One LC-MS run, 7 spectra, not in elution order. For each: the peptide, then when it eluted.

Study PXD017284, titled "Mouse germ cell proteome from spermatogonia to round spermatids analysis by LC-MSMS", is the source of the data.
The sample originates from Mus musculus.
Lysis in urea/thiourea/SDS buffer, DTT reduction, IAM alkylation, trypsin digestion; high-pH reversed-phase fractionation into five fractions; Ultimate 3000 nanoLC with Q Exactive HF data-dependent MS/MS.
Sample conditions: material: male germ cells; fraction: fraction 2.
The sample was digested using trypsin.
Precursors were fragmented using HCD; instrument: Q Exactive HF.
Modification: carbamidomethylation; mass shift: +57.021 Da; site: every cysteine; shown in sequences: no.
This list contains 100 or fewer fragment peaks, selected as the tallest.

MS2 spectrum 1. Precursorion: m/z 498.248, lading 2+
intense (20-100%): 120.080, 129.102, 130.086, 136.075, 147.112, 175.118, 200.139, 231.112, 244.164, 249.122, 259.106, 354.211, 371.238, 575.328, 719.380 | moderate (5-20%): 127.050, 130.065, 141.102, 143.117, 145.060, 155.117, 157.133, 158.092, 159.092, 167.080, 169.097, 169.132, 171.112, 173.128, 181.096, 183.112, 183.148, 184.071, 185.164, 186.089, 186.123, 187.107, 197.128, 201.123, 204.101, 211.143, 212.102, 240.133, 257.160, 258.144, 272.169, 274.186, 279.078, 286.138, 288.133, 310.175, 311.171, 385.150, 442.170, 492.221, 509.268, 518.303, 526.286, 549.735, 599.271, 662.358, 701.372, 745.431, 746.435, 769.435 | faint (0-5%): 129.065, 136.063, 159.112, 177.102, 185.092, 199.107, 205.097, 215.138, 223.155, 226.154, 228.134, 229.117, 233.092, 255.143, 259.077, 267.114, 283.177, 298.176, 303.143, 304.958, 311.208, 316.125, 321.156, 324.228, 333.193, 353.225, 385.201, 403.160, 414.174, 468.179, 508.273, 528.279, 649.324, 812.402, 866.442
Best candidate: EFGSGFPVR
P(correct): 99%
Fragment matches: 120.080 -> imm. F; 127.050 -> int GS-H2O; 145.060 -> int GS; 158.092 -> y1-NH3; 169.132 -> int PV-CO; 175.118 -> y1; 177.102 -> int FG-CO; 197.128 -> int PV; 205.097 -> int FG; 249.122 -> a2; 257.160 -> y2-NH3; 259.106 -> b2-H2O; 274.186 -> y2; 316.125 -> b3-H2O; 353.225 -> y3-H2O; 354.211 -> y3-NH3; 371.238 -> y3; 403.160 -> b4-H2O; 518.303 -> y4; 575.328 -> y5; 662.358 -> y6; 701.372 -> y7-H2O; 719.380 -> y7; 866.442 -> y8
Elution time: 50.5 minutes

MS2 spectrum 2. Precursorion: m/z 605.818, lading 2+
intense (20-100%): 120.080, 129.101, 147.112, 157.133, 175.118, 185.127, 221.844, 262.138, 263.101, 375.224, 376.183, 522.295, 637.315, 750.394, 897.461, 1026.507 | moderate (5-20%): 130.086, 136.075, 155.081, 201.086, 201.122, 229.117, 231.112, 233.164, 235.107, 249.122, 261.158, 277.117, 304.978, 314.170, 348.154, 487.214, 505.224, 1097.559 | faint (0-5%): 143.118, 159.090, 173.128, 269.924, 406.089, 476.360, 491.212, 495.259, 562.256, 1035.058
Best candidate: LAEFIDFLDK
P(correct): 99%
Fragment matches: 120.080 -> imm. F; 129.101 -> y1-H2O; 130.086 -> y1-NH3; 147.112 -> y1; 157.133 -> a2; 185.127 -> b2; 201.086 -> int AE; 201.122 -> int ID-CO; 229.117 -> int ID; 233.164 -> int FI-CO; 235.107 -> int DF-CO; 249.122 -> int EF-CO; 261.158 -> int FI; 262.138 -> y2; 263.101 -> int DF; 277.117 -> int EF; 314.170 -> b3; 348.154 -> int AEF; 375.224 -> y3; 376.183 -> int FID; 491.212 -> int DFLD; 505.224 -> int EFID; 637.315 -> y5; 750.394 -> y6; 897.461 -> y7; 1026.507 -> y8
Elution time: 80.7 minutes

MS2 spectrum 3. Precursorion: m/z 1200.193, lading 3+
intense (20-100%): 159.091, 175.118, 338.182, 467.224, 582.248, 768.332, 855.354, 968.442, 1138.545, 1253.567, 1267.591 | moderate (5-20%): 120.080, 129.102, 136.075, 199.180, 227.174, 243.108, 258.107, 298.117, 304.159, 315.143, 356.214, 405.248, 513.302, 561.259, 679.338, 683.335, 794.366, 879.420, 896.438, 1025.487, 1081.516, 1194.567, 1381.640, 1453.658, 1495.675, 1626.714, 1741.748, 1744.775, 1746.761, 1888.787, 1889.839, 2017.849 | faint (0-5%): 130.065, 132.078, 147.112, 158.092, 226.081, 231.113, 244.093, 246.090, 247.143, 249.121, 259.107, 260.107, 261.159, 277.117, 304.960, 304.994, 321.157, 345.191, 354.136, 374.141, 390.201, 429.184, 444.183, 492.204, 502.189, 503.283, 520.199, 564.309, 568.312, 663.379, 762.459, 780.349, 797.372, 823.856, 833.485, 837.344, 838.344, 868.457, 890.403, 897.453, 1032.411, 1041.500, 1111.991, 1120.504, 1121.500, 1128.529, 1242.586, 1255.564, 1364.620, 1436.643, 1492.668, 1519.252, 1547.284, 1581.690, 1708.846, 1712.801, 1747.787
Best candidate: KYIYDNVENQWQEFDMNQDGLISWDEYR
P(correct): 99%
Fragment matches: 120.080 -> imm. F; 136.075 -> imm. Y; 158.092 -> y1-NH3; 159.091 -> imm. W; 175.118 -> y1; 199.180 -> int LI-CO; 226.081 -> int EN-H2O; 227.174 -> int LI; 243.108 -> int NQ; 244.093 -> int EN; 246.090 -> int MN; 249.121 -> int EF-CO; 258.107 -> int QE; 259.107 -> int EF-H2O; 277.117 -> int EF; 315.143 -> int QW; 321.157 -> y2-NH3; 338.182 -> y2; 405.248 -> b3; 429.184 -> int NQW; 444.183 -> int WQE; 467.224 -> y3; 492.204 -> int YDNV; 520.199 -> int QEFD; 561.259 -> b9-H2O 2+; 568.312 -> b4; 582.248 -> y4; 683.335 -> b5; 768.332 -> y5; 780.349 -> b6-NH3; 797.372 -> b6; 837.344 -> y6-H2O; 838.344 -> y6-NH3; 855.354 -> y6; 868.457 -> a7; 879.420 -> b7-NH3; 896.438 -> b7; 968.442 -> y7; 1025.487 -> b8; 1081.516 -> y8; 1121.500 -> b9-H2O; 1138.545 -> y9; 1253.567 -> y10; 1267.591 -> b10; 1364.620 -> y11-NH3; 1381.640 -> y11; 1436.643 -> b11-NH3; 1453.658 -> b11; 1495.675 -> y12; 1626.714 -> y13; 1741.748 -> y14; 1888.787 -> y15; 2017.849 -> y16
Elution time: 81.2 minutes

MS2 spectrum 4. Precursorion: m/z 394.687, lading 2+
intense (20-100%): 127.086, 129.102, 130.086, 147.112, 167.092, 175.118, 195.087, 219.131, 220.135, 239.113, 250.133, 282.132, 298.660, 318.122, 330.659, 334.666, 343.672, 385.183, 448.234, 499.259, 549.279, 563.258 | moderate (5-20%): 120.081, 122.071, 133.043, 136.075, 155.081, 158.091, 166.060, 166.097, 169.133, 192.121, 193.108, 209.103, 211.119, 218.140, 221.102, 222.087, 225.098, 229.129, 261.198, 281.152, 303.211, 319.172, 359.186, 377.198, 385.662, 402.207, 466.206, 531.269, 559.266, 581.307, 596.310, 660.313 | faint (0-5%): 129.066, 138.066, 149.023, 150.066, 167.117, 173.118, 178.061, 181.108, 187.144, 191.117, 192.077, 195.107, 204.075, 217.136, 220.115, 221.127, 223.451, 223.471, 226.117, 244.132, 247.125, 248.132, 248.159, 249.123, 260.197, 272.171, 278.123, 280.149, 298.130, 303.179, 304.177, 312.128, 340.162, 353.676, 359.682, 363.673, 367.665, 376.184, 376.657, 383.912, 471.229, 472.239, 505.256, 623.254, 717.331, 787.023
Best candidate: AGPPM[Oxidation]GSR
P(correct): 99%
Fragment matches: 129.066 -> b2; 158.091 -> y1-NH3; 175.118 -> y1; 226.117 -> b3; 250.133 -> y5-CH4SO 2+; 282.132 -> y5 2+; 298.660 -> y6-CH4SO 2+; 319.172 -> y3; 330.659 -> y6 2+; 402.207 -> y4-CH4SO; 466.206 -> y4; 499.259 -> y5-CH4SO; 563.258 -> y5; 596.310 -> y6-CH4SO; 660.313 -> y6; 717.331 -> y7
Elution time: 12.2 minutes

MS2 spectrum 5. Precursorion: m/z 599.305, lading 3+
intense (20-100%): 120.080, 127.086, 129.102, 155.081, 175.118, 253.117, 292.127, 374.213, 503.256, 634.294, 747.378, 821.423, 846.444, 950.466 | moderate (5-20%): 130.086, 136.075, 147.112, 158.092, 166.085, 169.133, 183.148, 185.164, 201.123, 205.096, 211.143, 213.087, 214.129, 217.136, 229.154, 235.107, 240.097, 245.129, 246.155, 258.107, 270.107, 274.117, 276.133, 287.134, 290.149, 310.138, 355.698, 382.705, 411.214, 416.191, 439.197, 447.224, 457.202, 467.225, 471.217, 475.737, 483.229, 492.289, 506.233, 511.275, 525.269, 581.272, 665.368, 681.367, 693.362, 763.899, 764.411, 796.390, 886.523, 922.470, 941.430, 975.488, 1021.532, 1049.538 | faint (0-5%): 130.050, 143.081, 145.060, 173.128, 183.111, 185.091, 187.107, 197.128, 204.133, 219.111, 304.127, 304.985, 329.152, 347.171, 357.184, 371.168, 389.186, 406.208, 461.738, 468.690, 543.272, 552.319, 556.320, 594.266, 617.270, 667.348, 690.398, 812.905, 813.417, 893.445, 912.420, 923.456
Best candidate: GPDGRPLQEVIMEQAR
P(correct): 99%
Fragment matches: 127.086 -> a2; 155.081 -> b2; 158.092 -> y1-NH3; 175.118 -> y1; 183.148 -> int PL-CO; 185.091 -> int PD-CO; 211.143 -> int PL; 213.087 -> int PD; 214.129 -> int GR; 217.136 -> int IM-CO; 240.097 -> int QE-H2O; 245.129 -> int IM; 246.155 -> y2; 258.107 -> int QE; 270.107 -> b3; 329.152 -> int DGR; 357.184 -> y3-NH3; 374.213 -> y3; 411.214 -> b8 2+; 467.225 -> b9-NH3 2+; 475.737 -> b9 2+; 483.229 -> b5; 503.256 -> y4; 525.269 -> b10 2+; 543.272 -> y9-H2O 2+; 617.270 -> y5-NH3; 634.294 -> y5; 665.368 -> a7; 693.362 -> b7; 747.378 -> y6; 763.899 -> y13 2+; 812.905 -> y14-NH3 2+; 821.423 -> b8; 846.444 -> y7; 922.470 -> a9; 950.466 -> b9; 975.488 -> y8; 1021.532 -> a10; 1049.538 -> b10
Elution time: 57.4 minutes

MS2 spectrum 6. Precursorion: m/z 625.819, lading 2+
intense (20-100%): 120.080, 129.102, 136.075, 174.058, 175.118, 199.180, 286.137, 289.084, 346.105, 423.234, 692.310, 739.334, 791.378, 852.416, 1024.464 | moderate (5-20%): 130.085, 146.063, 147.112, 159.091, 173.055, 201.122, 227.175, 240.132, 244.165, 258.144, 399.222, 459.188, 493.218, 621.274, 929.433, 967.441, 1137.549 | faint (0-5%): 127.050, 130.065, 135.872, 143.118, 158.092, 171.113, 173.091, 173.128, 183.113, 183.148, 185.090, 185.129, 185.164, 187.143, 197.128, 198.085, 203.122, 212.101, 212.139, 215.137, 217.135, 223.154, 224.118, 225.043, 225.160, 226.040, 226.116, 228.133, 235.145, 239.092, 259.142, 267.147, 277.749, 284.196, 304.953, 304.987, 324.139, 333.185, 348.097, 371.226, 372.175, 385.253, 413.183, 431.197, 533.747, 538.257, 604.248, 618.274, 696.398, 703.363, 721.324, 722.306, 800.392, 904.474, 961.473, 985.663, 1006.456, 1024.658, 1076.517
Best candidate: ILGDINSDFTR
P(correct): 99%
Fragment matches: 120.080 -> imm. F; 143.118 -> int LG-CO; 158.092 -> y1-NH3; 171.113 -> int LG; 173.055 -> int GD; 175.118 -> y1; 199.180 -> a2; 227.175 -> b2; 228.133 -> int IN; 259.142 -> y2-NH3; 284.196 -> b3; 286.137 -> int LGD; 371.226 -> a4; 399.222 -> b4; 423.234 -> y3; 538.257 -> y4; 721.324 -> y6-H2O; 722.306 -> y6-NH3; 739.334 -> y6; 852.416 -> y7; 967.441 -> y8; 1006.456 -> y9-H2O; 1024.464 -> y9; 1076.517 -> b10; 1137.549 -> y10
Elution time: 56.6 minutes

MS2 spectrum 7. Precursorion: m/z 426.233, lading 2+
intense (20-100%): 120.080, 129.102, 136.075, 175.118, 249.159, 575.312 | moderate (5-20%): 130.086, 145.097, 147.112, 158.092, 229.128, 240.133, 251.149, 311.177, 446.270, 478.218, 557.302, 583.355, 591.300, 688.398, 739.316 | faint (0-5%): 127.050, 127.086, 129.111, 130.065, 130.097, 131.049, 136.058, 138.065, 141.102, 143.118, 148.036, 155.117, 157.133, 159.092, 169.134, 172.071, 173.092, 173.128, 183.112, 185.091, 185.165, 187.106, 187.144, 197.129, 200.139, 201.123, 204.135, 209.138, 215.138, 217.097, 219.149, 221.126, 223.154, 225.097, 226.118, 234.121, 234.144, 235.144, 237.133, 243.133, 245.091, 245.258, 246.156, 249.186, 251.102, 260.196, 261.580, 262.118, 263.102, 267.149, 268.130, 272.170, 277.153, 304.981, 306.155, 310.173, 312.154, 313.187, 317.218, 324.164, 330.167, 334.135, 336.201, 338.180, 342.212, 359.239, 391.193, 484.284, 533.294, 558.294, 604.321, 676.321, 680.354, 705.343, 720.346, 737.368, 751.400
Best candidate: YIESLAR
P(correct): 99%
Fragment matches: 129.111 -> imm. R; 136.075 -> imm. Y; 158.092 -> y1-NH3; 173.128 -> int SL-CO; 175.118 -> y1; 183.112 -> int SL-H2O; 201.123 -> int SL; 215.138 -> int IE-CO; 229.128 -> y2-NH3; 243.133 -> int IE; 246.156 -> y2; 249.159 -> a2; 277.153 -> b2; 312.154 -> int IES-H2O; 330.167 -> int IES; 342.212 -> y3-NH3; 359.239 -> y3; 446.270 -> y4; 557.302 -> y5-H2O; 575.312 -> y5; 688.398 -> y6
Elution time: 31.2 minutes